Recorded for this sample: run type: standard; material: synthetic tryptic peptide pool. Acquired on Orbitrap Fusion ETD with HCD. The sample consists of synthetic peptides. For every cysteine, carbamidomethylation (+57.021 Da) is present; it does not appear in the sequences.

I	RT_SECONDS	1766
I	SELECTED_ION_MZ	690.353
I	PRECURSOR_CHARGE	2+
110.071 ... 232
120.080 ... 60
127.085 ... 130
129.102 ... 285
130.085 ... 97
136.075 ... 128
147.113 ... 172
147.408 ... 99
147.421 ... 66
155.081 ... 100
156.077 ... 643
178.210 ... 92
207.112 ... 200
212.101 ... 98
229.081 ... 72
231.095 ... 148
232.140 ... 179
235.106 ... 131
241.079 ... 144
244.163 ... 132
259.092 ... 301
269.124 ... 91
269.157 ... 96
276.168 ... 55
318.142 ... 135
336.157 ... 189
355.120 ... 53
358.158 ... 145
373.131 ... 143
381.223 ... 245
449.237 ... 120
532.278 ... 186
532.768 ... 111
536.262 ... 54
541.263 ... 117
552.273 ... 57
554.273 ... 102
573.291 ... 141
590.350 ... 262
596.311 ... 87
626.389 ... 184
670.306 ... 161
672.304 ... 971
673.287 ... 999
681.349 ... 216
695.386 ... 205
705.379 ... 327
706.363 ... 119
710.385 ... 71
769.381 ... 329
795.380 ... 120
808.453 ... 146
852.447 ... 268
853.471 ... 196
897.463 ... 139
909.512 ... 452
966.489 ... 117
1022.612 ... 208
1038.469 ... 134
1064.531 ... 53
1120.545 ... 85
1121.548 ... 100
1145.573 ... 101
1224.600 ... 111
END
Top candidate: AYTFKVEASNLH
ID confidence: almost certain, 99%
Calculated monoisotopic mass: 1378.6881 Da
Intensity explained: 28%
Bonds covered: 8 of 11
Termini: one end was not made by the enzyme
Fragment ions:
y1	156.077
y7	769.381
imm. H	110.071
p-18(2+)	681.349
a2	207.112
b3	336.157
y6	670.306
y10(2+)	573.291
y8	897.463
b3-18	318.142
b2	235.106
imm. Y	136.075
y8(2+)	449.237
y5	541.263
b11	1224.600
y10	1145.573
y2	269.157
b6	710.385
imm. F	120.080